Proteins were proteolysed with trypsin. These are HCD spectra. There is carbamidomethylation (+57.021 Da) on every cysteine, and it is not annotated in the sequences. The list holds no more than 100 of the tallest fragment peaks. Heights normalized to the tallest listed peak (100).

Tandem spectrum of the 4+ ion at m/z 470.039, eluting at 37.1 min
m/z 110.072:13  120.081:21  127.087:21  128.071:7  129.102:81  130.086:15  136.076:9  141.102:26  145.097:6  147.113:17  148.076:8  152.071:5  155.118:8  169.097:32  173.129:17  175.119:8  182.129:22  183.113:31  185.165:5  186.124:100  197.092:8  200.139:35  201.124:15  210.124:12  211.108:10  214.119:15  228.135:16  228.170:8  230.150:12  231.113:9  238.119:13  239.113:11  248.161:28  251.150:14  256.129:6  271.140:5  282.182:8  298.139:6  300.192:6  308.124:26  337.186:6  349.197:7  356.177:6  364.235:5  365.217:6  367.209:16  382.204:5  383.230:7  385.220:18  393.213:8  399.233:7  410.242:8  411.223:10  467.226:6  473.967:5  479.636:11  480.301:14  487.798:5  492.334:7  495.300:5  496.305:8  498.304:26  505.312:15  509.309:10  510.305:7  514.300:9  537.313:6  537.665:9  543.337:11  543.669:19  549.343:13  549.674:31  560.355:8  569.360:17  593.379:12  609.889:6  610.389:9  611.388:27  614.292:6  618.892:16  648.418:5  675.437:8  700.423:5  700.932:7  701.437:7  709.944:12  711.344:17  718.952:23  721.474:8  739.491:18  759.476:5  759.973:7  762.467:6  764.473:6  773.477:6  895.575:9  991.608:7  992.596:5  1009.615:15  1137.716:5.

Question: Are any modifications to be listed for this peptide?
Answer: No, there is none to report.

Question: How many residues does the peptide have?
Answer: Number of residues: 17.

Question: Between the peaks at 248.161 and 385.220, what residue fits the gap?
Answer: The spacing comes out at 137.059. That corresponds to histidine (H), residue mass 137.059.

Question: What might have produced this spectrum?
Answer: {"NVQVSLVKNGVKILHTK": "99%"}

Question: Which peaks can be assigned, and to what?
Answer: a(2) 186.124; y(1)-18 129.102; internal-VQ-28 200.139; internal-SL-18 183.113; y(2) 248.161; y(5) 611.388; y(4) 498.304; y(13)^2+ 718.952; y(3) 385.220; y(1) 147.113; y(10)^2+ 569.360; internal-SL-28 173.129; internal-VQ 228.135; y(3)-18 367.209; y(11)^2+ 618.892; y(9) 1009.615; b(2) 214.119; y(9)^2+ 505.312; internal-SL 201.124; y(1)-17 130.086; internal-LH 251.150; imm. H 110.072; y(5)-18 593.379; y(2)-18 230.150; y(13)-18^2+ 709.944; internal-HT 239.113; y(13)^3+ 479.636; y(8) 895.575; y(11)-18^2+ M+1 610.389; internal-VK 228.170; y(9)-18^2+ 496.305; b(2)-17 197.092; y(6)-18 721.474; internal-VSL-18 282.182; y(12)^2+ 675.437; y(10)-18^2+ 560.355; y(9)-18 991.608; internal-VKNG 399.233; y(14)-17^2+ 759.973; y(11)-18^2+ 609.889; internal-VSL 300.192; internal-ILH 364.235; y(9)-17 992.596; internal-NGV 271.140; y(10) 1137.716; y(14)-18^2+ 759.476

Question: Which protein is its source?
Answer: Complement C1q and tumor necrosis factor-related protein 9A (C1QTNF9, P0C862), residues 261 to 277.

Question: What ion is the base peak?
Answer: You are looking at a(2) at m/z 186.124, which corresponds to the first 2 residues (NV), charge 1+, minus CO.

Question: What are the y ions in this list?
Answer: y1, y2, y3, y4, y5, y8, y9, y10, y11, y12 and y13.